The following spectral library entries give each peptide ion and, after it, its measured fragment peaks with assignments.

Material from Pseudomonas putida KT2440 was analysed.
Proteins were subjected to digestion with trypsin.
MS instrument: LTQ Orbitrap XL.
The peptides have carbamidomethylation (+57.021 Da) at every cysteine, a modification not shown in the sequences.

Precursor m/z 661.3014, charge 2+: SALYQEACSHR
110.07 | 25% (imm H)
129.10 | 81%
136.08 | 24% (imm Y)
147.11 | 16%
157.13 | 100% (internal-AL-CO)
159.08 | 8% (b(2))
175.12 | 54% (y(1))
185.13 | 32% (internal-AL)
185.16 | 26%
210.03 | 29%
272.16 | 61% (b(3))
333.18 | 28%
448.20 | 41%
525.72 | 15% (y(8)^2)
630.28 | 44% (y(5))
759.32 | 55% (y(6))
887.38 | 57% (y(7))
899.45 | 14%
920.42 | 28%
1050.43 | 48% (y(8))
1137.49 | 66%
1138.47 | 18%
How sure: 0.99